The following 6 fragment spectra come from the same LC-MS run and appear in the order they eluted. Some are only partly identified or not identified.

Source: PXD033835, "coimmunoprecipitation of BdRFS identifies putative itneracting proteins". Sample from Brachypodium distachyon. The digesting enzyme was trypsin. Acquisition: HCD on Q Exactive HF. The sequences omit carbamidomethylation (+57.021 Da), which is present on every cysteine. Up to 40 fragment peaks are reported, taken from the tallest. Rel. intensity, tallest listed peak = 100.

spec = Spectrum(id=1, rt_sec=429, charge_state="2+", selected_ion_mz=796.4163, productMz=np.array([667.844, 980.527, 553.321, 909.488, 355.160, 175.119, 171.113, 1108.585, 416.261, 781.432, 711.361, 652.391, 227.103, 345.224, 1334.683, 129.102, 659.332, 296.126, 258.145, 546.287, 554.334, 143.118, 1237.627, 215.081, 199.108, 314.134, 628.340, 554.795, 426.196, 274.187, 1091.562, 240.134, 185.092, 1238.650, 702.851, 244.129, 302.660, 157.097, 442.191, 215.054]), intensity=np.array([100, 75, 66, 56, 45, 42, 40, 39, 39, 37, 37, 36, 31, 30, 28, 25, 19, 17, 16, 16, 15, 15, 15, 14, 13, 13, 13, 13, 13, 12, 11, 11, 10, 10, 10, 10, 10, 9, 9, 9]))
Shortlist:
#1 VASPEQAQEVHAAVR | 0.99
Mass error: +4.2 ppm
Fragment matches:
  143.118 a2+
  157.097 int. SP-CO
  171.113 b2+
  175.119 y1+
  185.092 int. SP
  199.108 int. PE-CO
  227.103 int. PE
  240.134 b3-H2O+
  258.145 b3+
  274.187 y2+
  296.126 int. SPE-H2O
  314.134 int. SPE
  345.224 y3+
  355.160 int. PEQ
  416.261 y4+
  426.196 int. PEQA
  442.191 int. SPEQ
  546.287 y10-NH3++
  553.321 y5+
  554.795 y10++
  652.391 y6+
  659.332 y12-NH3++
  667.844 y12++
  702.851 y13-NH3++
  711.361 y13++
  781.432 y7+
  909.488 y8+
  980.527 y9+
  1091.562 y10-NH3+
  1108.585 y10+
  1237.627 y11+
  1334.683 y12+

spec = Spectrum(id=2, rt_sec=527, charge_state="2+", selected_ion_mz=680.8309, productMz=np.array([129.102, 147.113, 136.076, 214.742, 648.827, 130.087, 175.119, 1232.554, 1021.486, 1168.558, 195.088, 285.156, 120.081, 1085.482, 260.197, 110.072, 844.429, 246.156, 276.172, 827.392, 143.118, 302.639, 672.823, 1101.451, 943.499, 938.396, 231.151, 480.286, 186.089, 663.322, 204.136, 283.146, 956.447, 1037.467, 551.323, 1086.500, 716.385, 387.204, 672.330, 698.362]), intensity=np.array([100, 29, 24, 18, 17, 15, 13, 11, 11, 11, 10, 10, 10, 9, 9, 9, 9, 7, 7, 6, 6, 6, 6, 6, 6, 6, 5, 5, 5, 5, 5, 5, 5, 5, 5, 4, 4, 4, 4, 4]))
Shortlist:
#1 KFEEEM[Oxidation]AGYLK | 0.65
#2 KFEEEM[Oxidation]AGYIK | 0.35
Leucine and isoleucine cannot be told apart here.
Fragment matches for the first candidate:
  120.081 imm F
  129.102 y1-H2O+
  130.087 y1-NH3+
  136.076 imm Y
  147.113 y1+
  260.197 y2+
  276.172 b2+
  387.204 b3-H2O+
  480.286 y4+
  551.323 y5+
  648.827 prec-CH4SO++
  698.362 y6+
  827.392 y7+
  938.396 b8+
  956.447 y8+
  1021.486 y9-CH4SO+
  1037.467 b9-CH4SO+
  1085.482 y9+
  1101.451 b9+
  1168.558 y10-CH4SO+
  1232.554 y10+

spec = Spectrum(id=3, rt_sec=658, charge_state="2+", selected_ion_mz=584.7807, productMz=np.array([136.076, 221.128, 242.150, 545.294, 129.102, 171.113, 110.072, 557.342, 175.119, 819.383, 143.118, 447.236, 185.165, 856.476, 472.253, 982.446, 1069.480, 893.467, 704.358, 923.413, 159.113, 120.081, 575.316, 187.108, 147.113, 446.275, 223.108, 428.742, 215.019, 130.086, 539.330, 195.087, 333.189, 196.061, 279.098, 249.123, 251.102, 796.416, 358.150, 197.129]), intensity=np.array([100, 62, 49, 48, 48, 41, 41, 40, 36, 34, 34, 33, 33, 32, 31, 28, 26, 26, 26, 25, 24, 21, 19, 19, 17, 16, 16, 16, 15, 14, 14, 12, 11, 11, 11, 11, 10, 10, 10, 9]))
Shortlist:
#1 VSYDEELASR | 0.99
Mass error: +5.2 ppm
Fragment matches:
  136.076 imm Y
  159.113 a2+
  175.119 y1+
  187.108 b2+
  333.189 y3+
  446.275 y4+
  575.316 y5+
  704.358 y6+
  819.383 y7+
  982.446 y8+
  1069.480 y9+

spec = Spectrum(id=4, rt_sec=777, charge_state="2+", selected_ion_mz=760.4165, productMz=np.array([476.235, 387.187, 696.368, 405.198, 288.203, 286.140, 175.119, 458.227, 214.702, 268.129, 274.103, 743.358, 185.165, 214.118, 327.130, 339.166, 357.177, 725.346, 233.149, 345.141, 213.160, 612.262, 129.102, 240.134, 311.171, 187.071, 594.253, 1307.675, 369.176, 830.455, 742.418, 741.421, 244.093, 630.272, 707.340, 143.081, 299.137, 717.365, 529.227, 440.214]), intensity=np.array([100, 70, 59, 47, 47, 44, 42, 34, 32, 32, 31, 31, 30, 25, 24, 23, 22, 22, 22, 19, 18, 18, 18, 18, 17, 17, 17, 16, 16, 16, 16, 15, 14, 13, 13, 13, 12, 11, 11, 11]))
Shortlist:
#1 LVAGSYVLNANKDR | 0.90
Mass error: +2.0 ppm
Fragment matches:
  175.119 y1+
  185.165 a2+
  213.160 b2+
  717.365 y6+
  830.455 y7+
  1307.675 y12+

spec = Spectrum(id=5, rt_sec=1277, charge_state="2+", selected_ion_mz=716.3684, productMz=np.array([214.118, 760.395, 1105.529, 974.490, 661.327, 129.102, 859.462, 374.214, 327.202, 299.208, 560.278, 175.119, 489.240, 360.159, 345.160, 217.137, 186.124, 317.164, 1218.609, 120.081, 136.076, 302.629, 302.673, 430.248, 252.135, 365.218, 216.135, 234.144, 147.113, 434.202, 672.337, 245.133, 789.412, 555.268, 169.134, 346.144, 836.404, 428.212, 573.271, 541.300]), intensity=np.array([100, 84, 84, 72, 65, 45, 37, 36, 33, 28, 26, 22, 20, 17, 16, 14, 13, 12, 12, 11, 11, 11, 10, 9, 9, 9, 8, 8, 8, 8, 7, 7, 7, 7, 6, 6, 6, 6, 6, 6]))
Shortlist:
#1 GGVIMDVVTADQAR | 0.99
Mass error: +2.4 ppm
Fragment matches:
  175.119 y1+
  186.124 a3+
  214.118 b3+
  217.137 int. IM-CO
  245.133 int. IM
  299.208 a4+
  327.202 b4+
  346.144 int. MDV
  360.159 int. IMD
  374.214 y3+
  489.240 y4+
  560.278 y5+
  573.271 b6+
  661.327 y6+
  672.337 b7+
  760.395 y7+
  859.462 y8+
  974.490 y9+
  1105.529 y10+
  1218.609 y11+

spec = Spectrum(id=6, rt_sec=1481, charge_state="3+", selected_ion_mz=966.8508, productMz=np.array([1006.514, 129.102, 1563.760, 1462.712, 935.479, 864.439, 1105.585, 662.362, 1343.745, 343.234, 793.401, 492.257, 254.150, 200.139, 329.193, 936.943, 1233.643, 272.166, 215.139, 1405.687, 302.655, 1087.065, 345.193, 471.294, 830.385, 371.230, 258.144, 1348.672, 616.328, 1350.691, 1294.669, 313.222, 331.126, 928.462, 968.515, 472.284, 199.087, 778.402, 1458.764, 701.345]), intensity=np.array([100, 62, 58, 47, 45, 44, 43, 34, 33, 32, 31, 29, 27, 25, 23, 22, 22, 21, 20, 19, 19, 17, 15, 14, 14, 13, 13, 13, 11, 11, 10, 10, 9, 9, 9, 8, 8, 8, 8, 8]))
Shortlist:
#1 AKIEGNLPLYGFHDPASFVNSIQKPR | 0.60
Fragment matches:
  200.139 b2+
  313.222 b3+
  778.402 b14++
  1087.065 y19++
  1343.745 y12+
  1458.764 y13+